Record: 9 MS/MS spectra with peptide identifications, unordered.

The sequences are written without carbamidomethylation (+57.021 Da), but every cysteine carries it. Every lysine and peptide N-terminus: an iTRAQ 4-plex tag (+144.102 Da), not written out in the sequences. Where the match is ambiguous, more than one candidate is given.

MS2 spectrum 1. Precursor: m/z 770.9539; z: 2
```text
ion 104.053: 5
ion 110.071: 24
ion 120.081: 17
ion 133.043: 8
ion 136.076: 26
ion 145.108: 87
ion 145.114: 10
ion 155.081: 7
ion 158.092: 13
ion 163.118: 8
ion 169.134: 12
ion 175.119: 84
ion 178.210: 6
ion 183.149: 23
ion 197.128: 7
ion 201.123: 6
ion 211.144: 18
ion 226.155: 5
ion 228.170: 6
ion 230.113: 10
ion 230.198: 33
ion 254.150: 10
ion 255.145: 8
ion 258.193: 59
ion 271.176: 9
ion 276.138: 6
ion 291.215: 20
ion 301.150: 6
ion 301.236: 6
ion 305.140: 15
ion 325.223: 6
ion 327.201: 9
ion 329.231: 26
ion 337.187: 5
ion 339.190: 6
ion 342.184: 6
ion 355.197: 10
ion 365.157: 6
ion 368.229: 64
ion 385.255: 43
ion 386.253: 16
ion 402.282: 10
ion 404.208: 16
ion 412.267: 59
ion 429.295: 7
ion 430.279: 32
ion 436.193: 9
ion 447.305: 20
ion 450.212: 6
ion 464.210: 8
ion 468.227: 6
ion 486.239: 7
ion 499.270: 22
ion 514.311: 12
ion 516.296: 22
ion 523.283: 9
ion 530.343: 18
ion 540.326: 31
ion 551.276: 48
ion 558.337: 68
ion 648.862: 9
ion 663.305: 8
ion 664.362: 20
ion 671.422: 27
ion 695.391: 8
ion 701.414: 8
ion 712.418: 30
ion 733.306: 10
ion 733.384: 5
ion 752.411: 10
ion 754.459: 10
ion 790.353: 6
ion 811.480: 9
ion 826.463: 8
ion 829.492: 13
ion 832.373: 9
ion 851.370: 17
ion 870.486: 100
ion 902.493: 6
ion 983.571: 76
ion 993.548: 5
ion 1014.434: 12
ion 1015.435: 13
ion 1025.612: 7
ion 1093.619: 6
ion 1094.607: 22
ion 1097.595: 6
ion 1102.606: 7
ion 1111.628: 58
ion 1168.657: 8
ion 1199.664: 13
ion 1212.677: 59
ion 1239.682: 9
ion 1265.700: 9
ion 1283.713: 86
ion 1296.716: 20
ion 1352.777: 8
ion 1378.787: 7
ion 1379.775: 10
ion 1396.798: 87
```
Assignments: 175.119 -> y1 +R, 385.255 -> y3 +PI, 516.296 -> y4 +M, 712.418 -> y6 +PV, 870.486 -> y8 +TG, 983.571 -> y9 +L, 1111.628 -> y10 +Q, 1212.677 -> y11 +T, 1283.713 -> y12 +A, 258.193 -> b1 +L, 329.231 -> b2 +A, 430.279 -> b3 +T, 558.337 -> b4 +Q, 671.422 -> b5 +L, 829.492 -> b7 +TG, 1025.612 -> b9 +PV, 158.092 -> y1-NH3, 271.176 -> y2-NH3, 368.229 -> y3-NH3, 499.270 -> y4-NH3, 695.391 -> y6-NH3, 752.411 -> y7-NH3, 1093.619 -> y10-H2O, 1094.607 -> y10-NH3, 1265.700 -> y12-H2O, 412.267 -> b3-H2O, 540.326 -> b4-H2O, 754.459 -> b6-H2O, 811.480 -> b7-H2O, 230.198 -> a1, 301.236 -> a2, 402.282 -> a3, 530.343 -> a4, 155.081 -> int GP, 169.134 -> int PV-CO, 183.149 -> int PI-CO, 197.128 -> int PV, 211.144 -> int PI, 230.113 -> int TQ, 254.150 -> int GPV, 301.150 -> int ATQ, 342.184 -> int MPI, 355.197 -> int TGPV, 104.053 -> M immonium, 145.108 -> whole tag
First choice: LATQLTGPVMPIR
Reliability: almost certain
Runners-up: n/a
Modifications: only the fixed ones; Bonds covered: 9 of 12; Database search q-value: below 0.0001; From protein: Large ribosomal subunit protein eL13 (Rpl13, P47963); Residues: 146-158; Residues whose order the peaks leave open: T6-G7, P8-V9, P11-I12

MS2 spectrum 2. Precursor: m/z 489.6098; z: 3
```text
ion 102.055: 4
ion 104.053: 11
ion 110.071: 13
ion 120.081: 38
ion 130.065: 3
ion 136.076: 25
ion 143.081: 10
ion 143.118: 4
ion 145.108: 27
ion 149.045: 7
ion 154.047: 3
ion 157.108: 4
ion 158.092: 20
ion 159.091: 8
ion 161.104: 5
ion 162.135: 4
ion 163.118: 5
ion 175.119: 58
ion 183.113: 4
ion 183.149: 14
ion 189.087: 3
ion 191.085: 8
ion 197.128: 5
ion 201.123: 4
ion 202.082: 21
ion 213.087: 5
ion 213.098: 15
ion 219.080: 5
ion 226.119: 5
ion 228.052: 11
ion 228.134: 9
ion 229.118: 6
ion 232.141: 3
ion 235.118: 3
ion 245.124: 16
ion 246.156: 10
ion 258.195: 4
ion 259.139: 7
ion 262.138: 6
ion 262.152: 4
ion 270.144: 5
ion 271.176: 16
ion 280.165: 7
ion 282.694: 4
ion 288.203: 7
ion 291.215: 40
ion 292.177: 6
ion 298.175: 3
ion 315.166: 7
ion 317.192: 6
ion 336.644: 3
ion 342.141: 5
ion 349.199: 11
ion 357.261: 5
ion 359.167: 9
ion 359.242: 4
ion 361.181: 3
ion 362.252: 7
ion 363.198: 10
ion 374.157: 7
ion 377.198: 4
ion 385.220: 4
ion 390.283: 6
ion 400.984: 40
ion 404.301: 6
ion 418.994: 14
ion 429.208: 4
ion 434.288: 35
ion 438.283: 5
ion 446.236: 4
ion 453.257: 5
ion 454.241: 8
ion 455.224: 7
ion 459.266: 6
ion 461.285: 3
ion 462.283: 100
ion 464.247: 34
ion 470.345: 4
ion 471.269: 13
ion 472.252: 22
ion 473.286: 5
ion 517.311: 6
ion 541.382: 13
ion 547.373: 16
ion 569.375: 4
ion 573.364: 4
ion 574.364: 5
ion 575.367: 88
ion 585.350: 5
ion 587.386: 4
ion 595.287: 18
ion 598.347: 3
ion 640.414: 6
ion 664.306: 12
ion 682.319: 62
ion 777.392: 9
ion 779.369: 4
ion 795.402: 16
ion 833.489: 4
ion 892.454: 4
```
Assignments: 175.119 -> y1 +R, 363.198 -> y3 +ST, 464.247 -> y4 +T, 595.287 -> y5 +M, 682.319 -> y6 +S, 795.402 -> y7 +L, 892.454 -> y8 +P, 292.177 -> b1 +F, 349.199 -> b2 +G, 462.283 -> b3 +L, 575.367 -> b4 +L, 157.108 -> y1-H2O, 158.092 -> y1-NH3, 259.139 -> y2-NH3, 446.236 -> y4-H2O, 664.306 -> y6-H2O, 777.392 -> y7-H2O, 434.288 -> a3, 547.373 -> a4, 183.113 -> int LS-H2O, 189.087 -> int TS, 191.085 -> int SM-CO, 201.123 -> int LS, 219.080 -> int SM, 280.165 -> int PLS-H2O, 298.175 -> int PLS, 104.053 -> M immonium, 120.081 -> F immonium, 145.108 -> whole tag
First choice: FGLLPLSMTSTR
Reliability: almost certain
Runners-up: n/a
Modifications: only the fixed ones; Bonds covered: 10 of 11; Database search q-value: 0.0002; Residues whose order the peaks leave open: S10-T11

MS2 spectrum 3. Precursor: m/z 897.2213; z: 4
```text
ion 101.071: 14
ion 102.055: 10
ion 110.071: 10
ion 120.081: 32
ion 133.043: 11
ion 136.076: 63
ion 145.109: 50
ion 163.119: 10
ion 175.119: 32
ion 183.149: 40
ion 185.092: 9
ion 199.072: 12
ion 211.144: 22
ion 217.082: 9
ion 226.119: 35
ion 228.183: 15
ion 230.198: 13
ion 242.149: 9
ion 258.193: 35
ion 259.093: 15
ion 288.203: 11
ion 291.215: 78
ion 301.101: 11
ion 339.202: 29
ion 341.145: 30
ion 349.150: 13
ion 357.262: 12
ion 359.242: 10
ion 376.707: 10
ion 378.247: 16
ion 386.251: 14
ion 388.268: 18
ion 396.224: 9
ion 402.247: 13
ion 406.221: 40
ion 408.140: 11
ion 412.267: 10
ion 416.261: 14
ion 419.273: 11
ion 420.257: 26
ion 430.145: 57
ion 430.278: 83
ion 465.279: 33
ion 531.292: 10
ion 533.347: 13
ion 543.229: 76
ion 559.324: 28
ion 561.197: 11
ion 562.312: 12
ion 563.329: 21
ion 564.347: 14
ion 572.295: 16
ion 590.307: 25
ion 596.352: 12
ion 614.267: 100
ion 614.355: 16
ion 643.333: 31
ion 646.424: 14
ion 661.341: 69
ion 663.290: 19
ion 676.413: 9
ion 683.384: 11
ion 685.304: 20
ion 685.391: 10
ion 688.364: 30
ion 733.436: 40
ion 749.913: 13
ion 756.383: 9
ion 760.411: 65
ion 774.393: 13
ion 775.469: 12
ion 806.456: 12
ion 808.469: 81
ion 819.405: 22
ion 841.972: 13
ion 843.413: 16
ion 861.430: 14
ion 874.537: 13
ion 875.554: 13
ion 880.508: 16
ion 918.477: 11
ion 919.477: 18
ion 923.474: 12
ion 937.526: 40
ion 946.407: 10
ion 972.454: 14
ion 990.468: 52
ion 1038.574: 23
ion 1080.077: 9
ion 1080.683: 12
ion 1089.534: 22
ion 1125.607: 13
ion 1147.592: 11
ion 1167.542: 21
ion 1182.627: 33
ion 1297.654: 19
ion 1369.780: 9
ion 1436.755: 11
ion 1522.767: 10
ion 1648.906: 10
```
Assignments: 291.215 -> y1 +K, 378.247 -> y2 +S, 465.279 -> y3 +S, 564.347 -> y4 +V, 808.469 -> y6 +PF, 1369.780 -> y10, 685.391 -> y10(2+), 749.913 -> y11(2+) +E, 806.456 -> y12(2+) +L, 841.972 -> y13(2+) +A, 1080.077 -> y17(2+), 258.193 -> b1 +L, 359.242 -> b2 +T, 430.278 -> b3 +A, 774.393 -> b6 +PSC, 861.430 -> b7 +S, 990.468 -> b8 +E, 1089.534 -> b9 +V, 396.224 -> y6-NH3(2+), 412.267 -> b3-H2O, 596.352 -> b5-H2O, 756.383 -> b6-H2O, 843.413 -> b7-H2O, 972.454 -> b8-H2O, 230.198 -> a1, 339.202 -> int PLQ, 349.150 -> int QGY, 561.197 -> int PSCSE, 562.312 -> int ASMK, 101.071 -> Q immonium, 102.055 -> E immonium, 120.081 -> F immonium, 133.043 -> C(cam) immonium, 136.076 -> Y immonium, 145.109 -> whole tag
First choice: LTAPSCSEVPLQGYQQALEASMKPFVSSK
Reliability: almost certain
Runners-up: n/a
Modifications: only the fixed ones; Bonds covered: 17 of 28; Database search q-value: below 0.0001; From protein: Enoyl-[acyl-carrier-protein] reductase, mitochondrial (Mecr, Q9DCS3); Residues: 340-368; Residues whose order the peaks leave open: P4-C6, P10-Q12, G13-Q16, A20-K23, P24-F25

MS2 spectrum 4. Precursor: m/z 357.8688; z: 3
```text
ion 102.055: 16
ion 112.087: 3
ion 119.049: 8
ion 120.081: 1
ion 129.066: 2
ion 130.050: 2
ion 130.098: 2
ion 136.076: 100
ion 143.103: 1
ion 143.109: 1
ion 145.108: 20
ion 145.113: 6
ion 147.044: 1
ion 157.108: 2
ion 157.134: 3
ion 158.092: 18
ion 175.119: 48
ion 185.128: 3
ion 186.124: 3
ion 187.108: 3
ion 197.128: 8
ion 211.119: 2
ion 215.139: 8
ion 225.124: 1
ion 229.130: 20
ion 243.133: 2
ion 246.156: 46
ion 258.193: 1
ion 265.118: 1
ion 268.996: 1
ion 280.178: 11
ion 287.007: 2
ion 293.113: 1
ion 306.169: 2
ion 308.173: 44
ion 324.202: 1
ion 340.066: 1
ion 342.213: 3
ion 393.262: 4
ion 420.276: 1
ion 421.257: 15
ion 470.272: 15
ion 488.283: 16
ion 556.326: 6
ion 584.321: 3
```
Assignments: 175.119 -> y1 +R, 246.156 -> y2 +A, 488.283 -> y4 +EI, 308.173 -> b1 +Y, 421.257 -> b2 +L, 584.321 -> b3 +Y, 157.108 -> y1-H2O, 158.092 -> y1-NH3, 229.130 -> y2-NH3, 342.213 -> y3-NH3, 470.272 -> y4-H2O, 280.178 -> a1, 393.262 -> a2, 556.326 -> a3, 157.134 -> int IA-CO, 185.128 -> int IA, 215.139 -> int EI-CO, 225.124 -> int EI-H2O, 243.133 -> int EI, 265.118 -> int YE-CO, 293.113 -> int YE, 102.055 -> E immonium, 112.087 -> R-NH3 immonium, 136.076 -> Y immonium, 145.108 -> whole tag
First choice: YLYEIAR
Reliability: almost certain
Runners-up: n/a
Modifications: only the fixed ones; Bonds covered: 5 of 6; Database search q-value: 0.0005; Residues whose order the peaks leave open: E4-I5

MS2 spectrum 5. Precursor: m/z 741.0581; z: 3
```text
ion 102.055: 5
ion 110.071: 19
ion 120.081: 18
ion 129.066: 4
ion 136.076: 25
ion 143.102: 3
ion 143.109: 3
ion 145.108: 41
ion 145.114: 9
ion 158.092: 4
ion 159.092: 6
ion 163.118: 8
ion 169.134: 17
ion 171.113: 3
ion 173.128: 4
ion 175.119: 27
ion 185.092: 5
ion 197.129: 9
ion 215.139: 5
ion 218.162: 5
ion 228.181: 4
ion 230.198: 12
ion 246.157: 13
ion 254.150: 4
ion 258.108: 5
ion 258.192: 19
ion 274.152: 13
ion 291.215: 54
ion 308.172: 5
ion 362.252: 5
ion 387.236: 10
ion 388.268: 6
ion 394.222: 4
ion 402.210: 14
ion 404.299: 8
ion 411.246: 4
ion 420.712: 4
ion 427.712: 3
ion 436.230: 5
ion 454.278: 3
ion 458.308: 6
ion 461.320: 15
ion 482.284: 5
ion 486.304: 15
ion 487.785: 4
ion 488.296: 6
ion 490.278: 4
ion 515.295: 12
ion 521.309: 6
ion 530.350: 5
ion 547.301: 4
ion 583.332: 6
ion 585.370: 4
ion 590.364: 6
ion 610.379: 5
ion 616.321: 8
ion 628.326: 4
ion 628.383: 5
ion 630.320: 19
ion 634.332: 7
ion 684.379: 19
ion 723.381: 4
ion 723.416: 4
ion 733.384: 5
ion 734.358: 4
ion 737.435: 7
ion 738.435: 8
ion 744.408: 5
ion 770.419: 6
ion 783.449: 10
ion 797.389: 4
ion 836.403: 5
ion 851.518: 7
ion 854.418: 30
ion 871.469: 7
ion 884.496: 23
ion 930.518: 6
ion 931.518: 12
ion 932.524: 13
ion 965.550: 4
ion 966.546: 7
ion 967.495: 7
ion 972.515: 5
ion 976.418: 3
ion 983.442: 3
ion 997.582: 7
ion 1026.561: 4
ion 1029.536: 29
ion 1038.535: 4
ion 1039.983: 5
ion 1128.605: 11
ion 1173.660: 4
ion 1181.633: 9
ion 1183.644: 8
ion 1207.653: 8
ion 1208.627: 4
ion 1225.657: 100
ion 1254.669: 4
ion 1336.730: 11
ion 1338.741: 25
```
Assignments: 175.119 -> y1 +R, 411.246 -> y3 +HV, 482.284 -> y4 +A, 583.332 -> y5 +T, 684.379 -> y6 +T, 783.449 -> y7 +V, 884.496 -> y8 +T, 997.582 -> y9 +I, 1183.644 -> y11 +GE, 246.157 -> b1 +T, 490.278 -> b3 +PF, 547.301 -> b4 +G, 634.332 -> b5 +S, 797.389 -> b6 +Y, 854.418 -> b7 +G, 967.495 -> b8 +I, 1038.535 -> b9 +A, 158.092 -> y1-NH3, 394.222 -> y3-NH3, 616.321 -> b5-H2O, 836.403 -> b7-H2O, 218.162 -> a1, 258.108 -> int AGE, 308.172 -> int AHV, 102.055 -> E immonium, 110.071 -> H immonium, 120.081 -> F immonium, 136.076 -> Y immonium, 145.108 -> whole tag
First choice: TPFGSYGIAGEITVTTAHVR
Reliability: almost certain
Runners-up: n/a
Modifications: only the fixed ones; Bonds covered: 16 of 19; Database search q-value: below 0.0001; Residues whose order the peaks leave open: P2-F3, G10-E11, H18-V19

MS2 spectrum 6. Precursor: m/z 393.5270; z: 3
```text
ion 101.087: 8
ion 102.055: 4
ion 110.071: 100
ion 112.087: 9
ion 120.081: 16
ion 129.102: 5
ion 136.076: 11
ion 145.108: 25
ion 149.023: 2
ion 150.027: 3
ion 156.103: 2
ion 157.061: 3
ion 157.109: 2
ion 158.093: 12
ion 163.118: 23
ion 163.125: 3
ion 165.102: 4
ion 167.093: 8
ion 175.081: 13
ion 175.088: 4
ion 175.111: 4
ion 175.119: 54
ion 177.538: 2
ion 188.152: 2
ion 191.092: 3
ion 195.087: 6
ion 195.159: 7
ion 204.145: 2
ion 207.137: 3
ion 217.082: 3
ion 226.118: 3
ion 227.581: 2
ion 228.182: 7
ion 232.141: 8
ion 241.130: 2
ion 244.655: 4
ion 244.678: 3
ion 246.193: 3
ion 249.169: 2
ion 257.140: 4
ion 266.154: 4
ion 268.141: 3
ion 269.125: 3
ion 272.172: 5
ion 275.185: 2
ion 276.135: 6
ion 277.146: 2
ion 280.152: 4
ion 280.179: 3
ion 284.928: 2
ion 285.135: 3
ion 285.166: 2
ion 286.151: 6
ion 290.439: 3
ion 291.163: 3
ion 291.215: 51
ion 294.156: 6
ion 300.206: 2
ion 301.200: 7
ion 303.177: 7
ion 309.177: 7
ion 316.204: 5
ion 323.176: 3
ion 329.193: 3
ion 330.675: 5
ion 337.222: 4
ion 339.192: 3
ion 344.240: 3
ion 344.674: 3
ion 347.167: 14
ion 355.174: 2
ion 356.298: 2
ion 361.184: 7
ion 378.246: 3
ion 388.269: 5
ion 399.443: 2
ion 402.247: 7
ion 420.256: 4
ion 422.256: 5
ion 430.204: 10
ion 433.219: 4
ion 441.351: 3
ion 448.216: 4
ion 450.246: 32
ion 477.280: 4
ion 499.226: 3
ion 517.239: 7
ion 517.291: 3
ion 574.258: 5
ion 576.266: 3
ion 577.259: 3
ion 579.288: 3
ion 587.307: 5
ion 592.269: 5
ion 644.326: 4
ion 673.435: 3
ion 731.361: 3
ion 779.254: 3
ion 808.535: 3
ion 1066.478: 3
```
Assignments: 175.119 -> y1 +R, 303.177 -> y2 +Q, 450.246 -> y3 +F, 587.307 -> y4 +H, 294.156 -> y4(2+), 644.326 -> y5 +G, 731.361 -> y6 +S, 232.141 -> b1 +S, 347.167 -> b2 +D, 448.216 -> b3 +T, 592.269 -> b5 +SG, 157.109 -> y1-H2O, 158.093 -> y1-NH3, 285.166 -> y2-H2O, 286.151 -> y2-NH3, 433.219 -> y3-NH3, 430.204 -> b3-H2O, 517.239 -> b4-H2O, 574.258 -> b5-H2O, 204.145 -> a1, 167.093 -> int GH-CO, 195.087 -> int GH, 217.082 -> int DT, 257.140 -> int HF-CO, 276.135 -> int FQ, 285.135 -> int HF, 110.071 -> H immonium, 112.087 -> R-NH3 immonium, 120.081 -> F immonium, 145.108 -> whole tag
First choice: SDTSGHFQR
Reliability: almost certain
Runners-up: n/a
Modifications: only the fixed ones; Bonds covered: 8 of 8; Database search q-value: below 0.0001; From protein: Annexin A11 (Anxa11, P97384); Residues: 326-334; Residues whose order the peaks leave open: none

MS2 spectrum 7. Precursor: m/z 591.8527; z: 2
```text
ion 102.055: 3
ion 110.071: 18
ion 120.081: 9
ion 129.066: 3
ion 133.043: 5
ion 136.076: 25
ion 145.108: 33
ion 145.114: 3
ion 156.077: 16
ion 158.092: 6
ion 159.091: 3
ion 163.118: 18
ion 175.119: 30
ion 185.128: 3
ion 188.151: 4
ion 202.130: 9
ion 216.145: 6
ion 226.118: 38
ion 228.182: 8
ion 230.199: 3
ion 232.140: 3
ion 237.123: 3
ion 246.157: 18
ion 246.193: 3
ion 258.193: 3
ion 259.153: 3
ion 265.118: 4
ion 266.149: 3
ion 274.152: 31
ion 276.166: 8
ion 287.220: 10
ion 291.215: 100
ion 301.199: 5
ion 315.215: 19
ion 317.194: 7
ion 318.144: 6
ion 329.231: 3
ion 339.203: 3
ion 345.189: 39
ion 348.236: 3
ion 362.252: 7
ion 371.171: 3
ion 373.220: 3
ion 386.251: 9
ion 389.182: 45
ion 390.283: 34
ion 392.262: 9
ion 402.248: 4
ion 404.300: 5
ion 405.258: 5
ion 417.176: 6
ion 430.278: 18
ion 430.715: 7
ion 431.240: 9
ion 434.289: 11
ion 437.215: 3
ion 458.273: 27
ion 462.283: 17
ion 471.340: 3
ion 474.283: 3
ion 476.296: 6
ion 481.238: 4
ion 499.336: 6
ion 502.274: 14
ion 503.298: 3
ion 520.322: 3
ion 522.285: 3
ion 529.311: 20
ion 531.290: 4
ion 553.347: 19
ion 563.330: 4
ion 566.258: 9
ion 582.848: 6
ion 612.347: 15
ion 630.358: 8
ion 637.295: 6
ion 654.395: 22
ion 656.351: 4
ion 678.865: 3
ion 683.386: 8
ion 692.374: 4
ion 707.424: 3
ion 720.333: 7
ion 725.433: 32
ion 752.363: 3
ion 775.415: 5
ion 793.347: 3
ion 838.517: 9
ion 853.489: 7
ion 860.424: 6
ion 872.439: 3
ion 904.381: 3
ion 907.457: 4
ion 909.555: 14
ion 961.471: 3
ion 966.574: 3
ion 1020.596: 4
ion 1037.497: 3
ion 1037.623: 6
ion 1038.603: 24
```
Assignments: 291.215 -> y1 +K, 390.283 -> y2 +V, 553.347 -> y3 +Y, 654.395 -> y4 +T, 725.433 -> y5 +A, 838.517 -> y6 +I, 909.555 -> y7 +A, 274.152 -> b1 +E, 345.189 -> b2 +A, 458.273 -> b3 +I, 529.311 -> b4 +A, 630.358 -> b5 +T, 707.424 -> y5-H2O, 612.347 -> b5-H2O, 775.415 -> b6-H2O, 246.157 -> a1, 317.194 -> a2, 430.278 -> a3, 582.848 -> p-H2O(2+), 185.128 -> int AI, 237.123 -> int TY-CO, 265.118 -> int TY, 102.055 -> E immonium, 136.076 -> Y immonium, 145.108 -> whole tag
First choice: EAIATYVK
Reliability: almost certain
Runners-up: n/a
Modifications: only the fixed ones; Bonds covered: 7 of 7; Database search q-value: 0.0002; From protein: Protein SCO1 homolog, mitochondrial (Sco1, Q5SUC9); Residues: 194-201; Residues whose order the peaks leave open: none

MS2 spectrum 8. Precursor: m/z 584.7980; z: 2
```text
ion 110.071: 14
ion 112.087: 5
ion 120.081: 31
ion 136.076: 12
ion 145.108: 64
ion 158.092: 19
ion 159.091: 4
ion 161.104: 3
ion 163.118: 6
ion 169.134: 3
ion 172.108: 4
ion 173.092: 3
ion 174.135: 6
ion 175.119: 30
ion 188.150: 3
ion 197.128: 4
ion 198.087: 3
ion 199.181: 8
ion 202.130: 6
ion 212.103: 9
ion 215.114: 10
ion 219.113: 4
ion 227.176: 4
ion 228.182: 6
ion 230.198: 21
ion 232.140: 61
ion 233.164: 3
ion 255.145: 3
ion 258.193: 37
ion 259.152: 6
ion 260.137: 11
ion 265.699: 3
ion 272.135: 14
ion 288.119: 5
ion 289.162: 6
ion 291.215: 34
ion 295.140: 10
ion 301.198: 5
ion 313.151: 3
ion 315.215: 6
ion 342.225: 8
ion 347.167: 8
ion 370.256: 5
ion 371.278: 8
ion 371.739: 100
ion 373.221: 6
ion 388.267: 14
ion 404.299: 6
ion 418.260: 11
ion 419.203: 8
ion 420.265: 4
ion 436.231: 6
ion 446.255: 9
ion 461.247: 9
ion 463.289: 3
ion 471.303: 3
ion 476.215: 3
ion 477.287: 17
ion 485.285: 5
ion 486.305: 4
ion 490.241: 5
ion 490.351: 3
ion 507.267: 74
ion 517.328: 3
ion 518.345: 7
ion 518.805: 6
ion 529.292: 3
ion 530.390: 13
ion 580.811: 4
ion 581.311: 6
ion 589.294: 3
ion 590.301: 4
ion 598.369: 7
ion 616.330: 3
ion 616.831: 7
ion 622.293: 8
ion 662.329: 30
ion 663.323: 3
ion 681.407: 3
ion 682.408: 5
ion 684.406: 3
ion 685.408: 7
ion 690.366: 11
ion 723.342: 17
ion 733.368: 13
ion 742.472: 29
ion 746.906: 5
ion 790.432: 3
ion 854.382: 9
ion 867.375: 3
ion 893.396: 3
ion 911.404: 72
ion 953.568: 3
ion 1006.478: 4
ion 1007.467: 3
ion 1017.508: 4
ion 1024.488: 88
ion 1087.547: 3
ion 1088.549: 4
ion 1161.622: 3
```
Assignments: 175.119 -> y1 +R, 232.140 -> y2 +G, 289.162 -> y3 +G, 436.231 -> y4 +F, 507.267 -> y5 +A, 622.293 -> y6 +D, 723.342 -> y7 +T, 854.382 -> y8 +M, 911.404 -> y9 +G, 258.193 -> b1 +L, 315.215 -> b2 +G, 446.255 -> b3 +M, 662.329 -> b5 +TD, 733.368 -> b6 +A, 158.092 -> y1-NH3, 215.114 -> y2-NH3, 272.135 -> y3-NH3, 419.203 -> y4-NH3, 490.241 -> y5-NH3, 893.396 -> y9-H2O, 529.292 -> b4-H2O, 230.198 -> a1, 418.260 -> a3, 219.113 -> int AF, 288.119 -> int TDA, 112.087 -> R-NH3 immonium, 120.081 -> F immonium, 145.108 -> whole tag
First choice: LGMTDAFGGR
Reliability: almost certain
Runners-up: n/a
Modifications: only the fixed ones; Bonds covered: 9 of 9; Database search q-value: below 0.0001; Residues whose order the peaks leave open: none

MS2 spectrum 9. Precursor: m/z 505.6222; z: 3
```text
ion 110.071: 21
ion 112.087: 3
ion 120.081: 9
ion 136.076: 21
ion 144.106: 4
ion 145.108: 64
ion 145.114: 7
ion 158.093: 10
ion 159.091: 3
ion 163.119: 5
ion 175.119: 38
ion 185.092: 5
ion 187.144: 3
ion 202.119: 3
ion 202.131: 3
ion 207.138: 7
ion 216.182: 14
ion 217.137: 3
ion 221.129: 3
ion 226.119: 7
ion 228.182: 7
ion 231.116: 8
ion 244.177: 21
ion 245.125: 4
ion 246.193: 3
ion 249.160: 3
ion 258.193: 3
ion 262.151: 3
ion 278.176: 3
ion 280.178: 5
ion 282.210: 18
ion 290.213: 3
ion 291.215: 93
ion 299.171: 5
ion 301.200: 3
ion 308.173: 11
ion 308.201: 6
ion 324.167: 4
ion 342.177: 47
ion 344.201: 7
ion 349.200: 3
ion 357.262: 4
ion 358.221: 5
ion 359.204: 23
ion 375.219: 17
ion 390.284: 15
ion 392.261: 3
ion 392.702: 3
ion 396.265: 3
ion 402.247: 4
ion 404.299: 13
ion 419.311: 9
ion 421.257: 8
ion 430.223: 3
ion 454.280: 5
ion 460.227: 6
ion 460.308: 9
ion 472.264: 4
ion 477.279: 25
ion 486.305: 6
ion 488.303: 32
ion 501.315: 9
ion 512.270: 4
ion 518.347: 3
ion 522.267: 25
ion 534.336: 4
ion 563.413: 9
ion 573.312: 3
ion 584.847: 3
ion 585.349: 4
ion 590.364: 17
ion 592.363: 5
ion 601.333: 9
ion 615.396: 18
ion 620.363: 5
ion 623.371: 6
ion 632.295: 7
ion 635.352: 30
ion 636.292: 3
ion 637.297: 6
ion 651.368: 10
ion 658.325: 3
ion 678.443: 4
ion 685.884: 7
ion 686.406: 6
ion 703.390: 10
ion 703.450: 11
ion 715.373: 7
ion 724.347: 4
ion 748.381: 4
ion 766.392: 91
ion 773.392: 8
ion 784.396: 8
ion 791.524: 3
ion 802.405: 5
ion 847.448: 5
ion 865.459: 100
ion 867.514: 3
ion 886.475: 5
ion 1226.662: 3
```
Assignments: 291.215 -> y1 +K, 563.413 -> y2 +K, 282.210 -> y2(2+), 678.443 -> y3 +D, 791.524 -> y4 +I, 396.265 -> y4(2+), 584.847 -> y7(2+) +TFE, 620.363 -> y8(2+) +A, 724.347 -> b5, 430.223 -> b3-H2O, 120.081 -> F immonium, 145.108 -> whole tag
First choice: MATFEIDKK
Reliability: highly likely
Runners-up: n/a
Modifications: only the fixed ones; Bonds covered: 6 of 8; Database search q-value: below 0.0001; From protein: Insulin-degrading enzyme (Ide, Q9JHR7); Residues: 649-657; Residues whose order the peaks leave open: T3-E5

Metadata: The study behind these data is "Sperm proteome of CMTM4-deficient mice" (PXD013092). Sample source (organism): Mus musculus. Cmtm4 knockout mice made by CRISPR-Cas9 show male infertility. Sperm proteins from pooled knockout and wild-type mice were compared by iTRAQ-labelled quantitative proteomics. The sample was digested using trypsin. MS used: Q Exactive.